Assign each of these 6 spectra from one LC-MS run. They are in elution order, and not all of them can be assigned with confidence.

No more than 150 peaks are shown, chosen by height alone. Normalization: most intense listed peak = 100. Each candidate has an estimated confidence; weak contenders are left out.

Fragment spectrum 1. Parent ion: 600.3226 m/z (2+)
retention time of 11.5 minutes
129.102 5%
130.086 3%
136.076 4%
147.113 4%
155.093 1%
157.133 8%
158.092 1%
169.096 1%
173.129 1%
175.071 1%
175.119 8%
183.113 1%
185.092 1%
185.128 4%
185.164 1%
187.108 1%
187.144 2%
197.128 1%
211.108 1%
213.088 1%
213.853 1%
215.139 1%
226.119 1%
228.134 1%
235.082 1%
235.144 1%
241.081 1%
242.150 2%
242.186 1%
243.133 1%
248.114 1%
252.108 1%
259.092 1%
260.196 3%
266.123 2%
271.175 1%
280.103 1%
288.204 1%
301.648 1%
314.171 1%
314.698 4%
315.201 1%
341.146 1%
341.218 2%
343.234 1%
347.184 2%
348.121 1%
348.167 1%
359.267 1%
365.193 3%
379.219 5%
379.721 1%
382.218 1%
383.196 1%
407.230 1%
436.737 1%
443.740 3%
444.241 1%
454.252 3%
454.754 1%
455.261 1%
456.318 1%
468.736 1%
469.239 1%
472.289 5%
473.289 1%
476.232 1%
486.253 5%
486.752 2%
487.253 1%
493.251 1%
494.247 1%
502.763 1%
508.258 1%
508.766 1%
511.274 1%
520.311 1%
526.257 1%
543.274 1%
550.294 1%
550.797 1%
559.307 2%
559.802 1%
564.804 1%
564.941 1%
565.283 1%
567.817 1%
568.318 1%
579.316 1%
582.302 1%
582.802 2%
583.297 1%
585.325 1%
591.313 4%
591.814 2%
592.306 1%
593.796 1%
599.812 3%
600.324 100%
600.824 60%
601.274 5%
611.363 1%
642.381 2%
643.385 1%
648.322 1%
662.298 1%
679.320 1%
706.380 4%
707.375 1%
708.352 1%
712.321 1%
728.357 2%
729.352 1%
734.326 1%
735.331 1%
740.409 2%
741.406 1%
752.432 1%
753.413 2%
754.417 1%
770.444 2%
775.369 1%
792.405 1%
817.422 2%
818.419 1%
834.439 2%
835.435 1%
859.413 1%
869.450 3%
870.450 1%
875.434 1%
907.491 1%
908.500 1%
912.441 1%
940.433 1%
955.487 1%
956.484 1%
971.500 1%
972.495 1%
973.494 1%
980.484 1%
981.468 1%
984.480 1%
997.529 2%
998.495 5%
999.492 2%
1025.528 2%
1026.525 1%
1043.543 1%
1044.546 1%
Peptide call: LNHQGELM[Oxidation]LK with an M+1 precursor (confidence 0.90)
Peak identities: 129.10 is y1-H2O; 130.09 is y1-NH3; 147.11 is y1; 211.11 is b2-NH3; 228.13 is b2; 242.19 is y2-H2O; 260.20 is y2; 343.23 is y3-CH4SO; 347.18 is b3-H2O; 348.17 is b3-NH3; 365.19 is b3; 407.23 is y3; 454.25 is y8-CH4SO 2+; 454.75 is y8-CH4SO 2+ M+1; 456.32 is y4-CH4SO; 486.25 is y8 2+; 486.75 is y8 2+ M+1; 487.25 is y8 2+ M+2; 493.25 is b4; 511.27 is y9-CH4SO 2+; 520.31 is y4; 543.27 is y9 2+; 567.82 is precursor-CH4SO 2+; 568.32 is precursor-CH4SO 2+ M+1; 599.81 is precursor 2+; 642.38 is y6-CH4SO; 643.39 is y6-CH4SO M+1; 679.32 is b6; 706.38 is y6; 770.44 is y7-CH4SO; 775.37 is b7-NH3; 792.41 is b7; 834.44 is y7; 835.44 is y7 M+1; 875.43 is b8-CH4SO; 971.50 is y8; 972.50 is y8 M+1
Likely interfering peptide: ALEEERPSLR, 2+, precursor 600.32. Ions: 175.12 is y1; 185.13 is b2; 288.20 is y2; 314.17 is b3; 472.29 is y4; 728.36 is b6; 912.44 is b8; 1025.53 is b9

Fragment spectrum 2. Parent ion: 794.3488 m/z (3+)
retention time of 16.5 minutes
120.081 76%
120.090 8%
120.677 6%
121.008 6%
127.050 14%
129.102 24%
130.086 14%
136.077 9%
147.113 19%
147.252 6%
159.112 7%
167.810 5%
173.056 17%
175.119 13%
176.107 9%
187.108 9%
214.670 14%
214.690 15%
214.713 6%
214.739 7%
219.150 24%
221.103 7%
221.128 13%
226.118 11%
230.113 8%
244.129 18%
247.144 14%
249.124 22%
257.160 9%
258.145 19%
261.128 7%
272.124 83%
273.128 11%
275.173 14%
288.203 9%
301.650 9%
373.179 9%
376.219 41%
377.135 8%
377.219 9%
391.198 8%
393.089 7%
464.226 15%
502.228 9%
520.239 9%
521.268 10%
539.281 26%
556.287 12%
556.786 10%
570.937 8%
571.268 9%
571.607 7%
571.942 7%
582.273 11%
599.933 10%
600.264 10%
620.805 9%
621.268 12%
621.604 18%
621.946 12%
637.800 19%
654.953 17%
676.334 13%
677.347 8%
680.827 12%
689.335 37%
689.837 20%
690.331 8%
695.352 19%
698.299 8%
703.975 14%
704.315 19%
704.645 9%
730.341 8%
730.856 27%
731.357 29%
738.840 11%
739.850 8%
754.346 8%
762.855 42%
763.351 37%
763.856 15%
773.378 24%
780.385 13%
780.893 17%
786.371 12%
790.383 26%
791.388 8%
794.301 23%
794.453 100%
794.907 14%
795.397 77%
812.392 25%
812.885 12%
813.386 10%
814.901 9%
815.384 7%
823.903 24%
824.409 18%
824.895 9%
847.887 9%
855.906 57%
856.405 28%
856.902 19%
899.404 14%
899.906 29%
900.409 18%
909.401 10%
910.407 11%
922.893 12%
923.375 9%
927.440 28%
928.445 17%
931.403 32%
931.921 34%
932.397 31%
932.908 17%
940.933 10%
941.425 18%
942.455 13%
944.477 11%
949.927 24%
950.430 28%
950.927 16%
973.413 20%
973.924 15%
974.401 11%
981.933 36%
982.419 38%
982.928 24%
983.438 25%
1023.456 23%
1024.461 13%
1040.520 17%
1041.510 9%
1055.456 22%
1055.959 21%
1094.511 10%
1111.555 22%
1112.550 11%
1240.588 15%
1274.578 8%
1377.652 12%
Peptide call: GDVFTC[+47.9847]SVM[+15.9949]HEALHNHYTQK (confidence 0.40)
Peak identities: 120.08 is F immonium; 129.10 is y1-H2O; 130.09 is y1-NH3; 136.08 is Y immonium; 147.11 is y1; 159.11 is internal SV-CO; 173.06 is b2; 187.11 is internal SV; 219.15 is internal VF-CO; 221.13 is internal FT-CO; 230.11 is internal TQ; 244.13 is a3; 247.14 is internal VF; 249.12 is internal FT; 257.16 is y2-H2O; 258.15 is y2-NH3; 272.12 is b3; 273.13 is b3 M+1; 275.17 is y2; 376.22 is y3; 377.22 is y3 M+1; 464.23 is y7 2+; 502.23 is b5-H2O; 520.24 is b5; 521.27 is y4-H2O; 539.28 is y4; 556.29 is y9 2+; 556.79 is y9 2+ M+1; 620.81 is y10 2+; 676.33 is y5; 680.83 is y11-NH3 2+; 689.34 is y11 2+; 689.84 is y11 2+ M+1; 703.98 is y17 3+; 704.32 is y17 3+ M+1; 704.65 is y17 3+ M+2; 730.86 is y12-CH4SO 2+; 731.36 is y12-CH4SO 2+ M+1; 754.35 is y12-NH3 2+; 762.86 is y12 2+; 763.35 is y12 2+ M+1; 763.86 is y12 2+ M+2; 780.39 is y13-CH4SO 2+; 780.89 is y13-CH4SO 2+ M+1; 790.38 is y6; 791.39 is y6 M+1; 812.39 is y13 2+; 823.90 is y14-CH4SO 2+; 824.41 is y14-CH4SO 2+ M+1; 855.91 is y14 2+; 856.41 is y14 2+ M+1; 856.90 is y14 2+ M+2; 899.40 is y15-CH4SO 2+; 899.91 is y15-CH4SO 2+ M+1; 900.41 is y15-CH4SO 2+ M+2; 910.41 is y7-NH3; 922.89 is y15-NH3 2+; 927.44 is y7; 928.45 is y7 M+1; 931.40 is y15 2+; 949.93 is y16-CH4SO 2+; 950.43 is y16-CH4SO 2+ M+1; 950.93 is y16-CH4SO 2+ M+2; 973.41 is y16-NH3 2+; 981.93 is y16 2+; 1023.46 is y17-CH4SO 2+; 1040.52 is y8; 1055.46 is y17 2+; 1055.96 is y17 2+ M+1; 1111.56 is y9; 1112.55 is y9 M+1; 1240.59 is y10; 1377.65 is y11

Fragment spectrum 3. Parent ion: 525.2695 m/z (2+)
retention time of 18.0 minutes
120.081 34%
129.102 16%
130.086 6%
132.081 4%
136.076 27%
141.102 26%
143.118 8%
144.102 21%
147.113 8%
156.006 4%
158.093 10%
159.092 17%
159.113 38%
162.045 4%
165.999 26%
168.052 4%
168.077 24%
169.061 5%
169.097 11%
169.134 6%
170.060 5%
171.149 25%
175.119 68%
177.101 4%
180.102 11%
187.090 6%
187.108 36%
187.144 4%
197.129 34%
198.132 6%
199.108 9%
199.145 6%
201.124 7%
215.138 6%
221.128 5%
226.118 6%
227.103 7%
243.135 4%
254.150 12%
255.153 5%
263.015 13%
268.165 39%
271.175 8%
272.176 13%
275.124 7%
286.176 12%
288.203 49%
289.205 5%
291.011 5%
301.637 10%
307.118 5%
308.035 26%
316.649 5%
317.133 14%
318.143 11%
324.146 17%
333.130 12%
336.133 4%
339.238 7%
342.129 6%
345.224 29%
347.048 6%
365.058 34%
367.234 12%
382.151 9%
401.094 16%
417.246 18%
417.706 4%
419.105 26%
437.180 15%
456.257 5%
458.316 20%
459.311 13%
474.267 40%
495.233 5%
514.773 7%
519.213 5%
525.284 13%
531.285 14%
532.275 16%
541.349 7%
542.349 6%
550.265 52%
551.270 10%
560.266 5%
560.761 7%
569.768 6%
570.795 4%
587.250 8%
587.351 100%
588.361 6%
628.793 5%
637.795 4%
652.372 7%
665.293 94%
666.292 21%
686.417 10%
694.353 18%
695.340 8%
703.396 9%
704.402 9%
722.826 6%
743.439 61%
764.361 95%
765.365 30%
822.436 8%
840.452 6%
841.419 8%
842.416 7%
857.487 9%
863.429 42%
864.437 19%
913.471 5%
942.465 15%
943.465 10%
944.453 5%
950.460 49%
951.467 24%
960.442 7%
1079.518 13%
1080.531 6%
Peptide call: VSVVDLTC[+58.0055]R (confidence 0.90)
Peak identities: 158.09 is y1-NH3; 159.11 is a2; 169.10 is b2-H2O; 175.12 is y1; 187.11 is b2; 268.17 is b3-H2O; 286.18 is b3; 324.15 is y5-H2O 2+; 336.13 is y2; 367.23 is b4-H2O; 437.18 is y3; 550.27 is y4; 551.27 is y4 M+1; 665.29 is y5; 666.29 is y5 M+1; 764.36 is y6; 765.37 is y6 M+1; 863.43 is y7; 864.44 is y7 M+1; 950.46 is y8; 951.47 is y8 M+1

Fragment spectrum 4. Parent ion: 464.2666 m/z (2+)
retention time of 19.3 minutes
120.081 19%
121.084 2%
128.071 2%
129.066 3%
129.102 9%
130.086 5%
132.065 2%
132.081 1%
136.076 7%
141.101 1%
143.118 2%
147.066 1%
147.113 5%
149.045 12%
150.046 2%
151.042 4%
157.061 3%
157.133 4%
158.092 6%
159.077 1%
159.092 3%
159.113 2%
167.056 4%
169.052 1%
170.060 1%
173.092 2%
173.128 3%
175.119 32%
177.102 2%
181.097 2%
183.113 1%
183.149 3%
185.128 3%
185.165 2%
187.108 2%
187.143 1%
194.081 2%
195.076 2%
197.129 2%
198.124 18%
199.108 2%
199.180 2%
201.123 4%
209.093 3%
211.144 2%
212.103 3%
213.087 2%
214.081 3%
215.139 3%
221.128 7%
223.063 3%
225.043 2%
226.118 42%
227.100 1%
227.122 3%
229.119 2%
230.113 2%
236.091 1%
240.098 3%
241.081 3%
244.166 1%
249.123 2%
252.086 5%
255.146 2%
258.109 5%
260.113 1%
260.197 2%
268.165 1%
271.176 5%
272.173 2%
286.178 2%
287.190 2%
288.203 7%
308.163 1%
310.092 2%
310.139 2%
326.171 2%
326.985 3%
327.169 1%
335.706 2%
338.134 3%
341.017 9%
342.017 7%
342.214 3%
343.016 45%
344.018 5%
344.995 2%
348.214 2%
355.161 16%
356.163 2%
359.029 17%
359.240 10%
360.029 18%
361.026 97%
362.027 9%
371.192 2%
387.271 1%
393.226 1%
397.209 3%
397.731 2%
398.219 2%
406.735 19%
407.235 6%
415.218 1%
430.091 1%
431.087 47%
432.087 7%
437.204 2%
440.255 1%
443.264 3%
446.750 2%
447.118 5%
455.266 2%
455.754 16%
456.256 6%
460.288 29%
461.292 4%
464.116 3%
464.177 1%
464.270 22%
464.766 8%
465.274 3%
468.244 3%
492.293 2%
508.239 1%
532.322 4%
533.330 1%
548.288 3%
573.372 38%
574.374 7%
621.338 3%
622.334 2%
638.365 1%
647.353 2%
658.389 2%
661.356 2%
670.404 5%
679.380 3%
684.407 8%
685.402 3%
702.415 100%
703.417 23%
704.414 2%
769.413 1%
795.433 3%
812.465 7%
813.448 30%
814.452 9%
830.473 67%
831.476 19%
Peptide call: PQELTALR (confidence 0.99)
Peak identities: 157.13 is internal AL-CO; 158.09 is y1-NH3; 173.09 is internal TA; 175.12 is y1; 185.13 is internal AL; 187.14 is internal LT-CO; 197.13 is internal LT-H2O; 198.12 is a2; 209.09 is b2-NH3; 215.14 is internal LT; 226.12 is b2; 227.12 is b2 M+1; 230.11 is internal QE-CO; 240.10 is internal QE-H2O; 258.11 is internal QE; 268.17 is internal LTA-H2O; 271.18 is y2-NH3; 286.18 is internal LTA; 287.19 is y5 2+; 288.20 is y2; 327.17 is a3; 338.13 is b3-NH3; 342.21 is y3-NH3; 355.16 is b3; 356.16 is b3 M+1; 359.24 is y3; 371.19 is internal QEL; 406.74 is y7-H2O 2+; 407.24 is y7-H2O 2+ M+1; 415.22 is internal ELTA; 443.26 is y4-NH3; 455.27 is precursor-H2O 2+; 455.75 is precursor-NH3 2+; 456.26 is precursor-NH3 2+ M+1; 460.29 is y4; 461.29 is y4 M+1; 464.27 is precursor 2+; 468.24 is b4; 573.37 is y5; 574.37 is y5 M+1; 684.41 is y6-H2O; 702.42 is y6; 703.42 is y6 M+1; 704.41 is y6 M+2; 812.47 is y7-H2O; 813.45 is y7-NH3; 814.45 is y7-NH3 M+1; 830.47 is y7; 831.48 is y7 M+1

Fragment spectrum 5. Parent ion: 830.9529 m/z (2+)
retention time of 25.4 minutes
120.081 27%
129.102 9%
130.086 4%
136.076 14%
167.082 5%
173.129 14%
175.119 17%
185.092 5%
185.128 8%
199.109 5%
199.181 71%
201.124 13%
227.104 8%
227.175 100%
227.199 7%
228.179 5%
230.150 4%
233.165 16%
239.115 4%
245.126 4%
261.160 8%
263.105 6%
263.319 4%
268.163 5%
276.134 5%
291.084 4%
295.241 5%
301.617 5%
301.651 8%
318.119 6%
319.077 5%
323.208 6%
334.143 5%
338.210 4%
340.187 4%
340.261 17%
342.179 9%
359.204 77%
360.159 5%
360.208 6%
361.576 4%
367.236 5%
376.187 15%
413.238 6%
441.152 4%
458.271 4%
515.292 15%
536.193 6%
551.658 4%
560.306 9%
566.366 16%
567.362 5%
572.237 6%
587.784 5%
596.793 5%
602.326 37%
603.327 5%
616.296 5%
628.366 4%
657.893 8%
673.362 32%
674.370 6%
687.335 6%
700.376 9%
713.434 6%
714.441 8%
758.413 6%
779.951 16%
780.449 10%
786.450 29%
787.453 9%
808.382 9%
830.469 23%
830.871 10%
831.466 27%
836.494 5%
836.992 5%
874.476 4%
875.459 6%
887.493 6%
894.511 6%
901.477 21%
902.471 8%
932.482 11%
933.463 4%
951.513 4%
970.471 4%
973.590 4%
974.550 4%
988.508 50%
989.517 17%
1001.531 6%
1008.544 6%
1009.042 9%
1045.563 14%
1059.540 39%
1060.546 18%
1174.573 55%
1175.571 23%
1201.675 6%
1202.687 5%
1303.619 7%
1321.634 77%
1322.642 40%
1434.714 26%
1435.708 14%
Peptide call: none found

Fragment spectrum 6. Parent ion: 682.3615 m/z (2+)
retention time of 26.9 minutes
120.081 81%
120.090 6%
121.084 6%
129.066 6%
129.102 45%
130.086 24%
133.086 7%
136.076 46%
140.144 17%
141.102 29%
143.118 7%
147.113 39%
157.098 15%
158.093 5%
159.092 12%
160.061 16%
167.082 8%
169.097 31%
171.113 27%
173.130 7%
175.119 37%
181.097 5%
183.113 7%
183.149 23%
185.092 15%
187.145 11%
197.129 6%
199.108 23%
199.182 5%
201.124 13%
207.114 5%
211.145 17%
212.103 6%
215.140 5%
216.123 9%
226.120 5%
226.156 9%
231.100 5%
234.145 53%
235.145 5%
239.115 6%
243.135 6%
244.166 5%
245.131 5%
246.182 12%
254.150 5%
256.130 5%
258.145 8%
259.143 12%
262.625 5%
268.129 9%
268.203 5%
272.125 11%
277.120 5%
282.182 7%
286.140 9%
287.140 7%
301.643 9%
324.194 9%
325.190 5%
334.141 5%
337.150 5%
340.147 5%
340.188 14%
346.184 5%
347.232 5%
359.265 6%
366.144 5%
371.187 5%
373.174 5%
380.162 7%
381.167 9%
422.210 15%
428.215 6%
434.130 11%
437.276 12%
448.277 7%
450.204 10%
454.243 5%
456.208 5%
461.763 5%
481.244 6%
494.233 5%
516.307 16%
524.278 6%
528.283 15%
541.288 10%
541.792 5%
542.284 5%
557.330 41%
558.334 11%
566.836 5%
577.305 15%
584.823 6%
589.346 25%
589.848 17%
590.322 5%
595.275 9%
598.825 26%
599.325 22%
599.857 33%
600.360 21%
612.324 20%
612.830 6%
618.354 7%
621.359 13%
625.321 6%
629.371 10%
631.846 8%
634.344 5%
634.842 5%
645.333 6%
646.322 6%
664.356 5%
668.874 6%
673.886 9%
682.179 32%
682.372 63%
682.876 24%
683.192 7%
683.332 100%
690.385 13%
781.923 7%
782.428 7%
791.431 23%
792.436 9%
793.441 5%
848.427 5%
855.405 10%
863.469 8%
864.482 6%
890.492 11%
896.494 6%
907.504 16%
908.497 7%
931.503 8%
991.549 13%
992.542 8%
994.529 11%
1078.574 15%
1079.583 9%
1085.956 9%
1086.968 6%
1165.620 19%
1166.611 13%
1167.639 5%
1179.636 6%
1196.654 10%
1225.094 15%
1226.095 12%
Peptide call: TPSSTVTLGC[+58.0055]LVK (confidence 0.90)
Peak identities: 129.10 is y1-H2O; 130.09 is y1-NH3; 147.11 is y1; 171.11 is a2; 181.10 is b2-H2O; 199.11 is b2; 246.18 is y2; 258.15 is a3; 268.13 is b3-H2O; 272.13 is internal PSS; 286.14 is b3; 359.27 is y3; 373.17 is b4; 456.21 is b5-H2O; 577.31 is y5; 631.85 is y12 2+; 690.39 is y6; 791.43 is y7; 792.44 is y7 M+1; 793.44 is y7 M+2; 890.49 is y8; 991.55 is y9; 1078.57 is y10; 1079.58 is y10 M+1; 1165.62 is y11

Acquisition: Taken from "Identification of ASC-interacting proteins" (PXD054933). This one is from Mus musculus. Recorded for this sample: material: bone marrow-derived macrophages; genotype: Asc knockout; treatment: LPS plus ATP; dose: LPS 500 ng/mL, ATP 5 mM; extract: anti-ASC immunoprecipitation. Proteolysis: trypsin. Fragmentation: HCD; instrument: Q Exactive HF.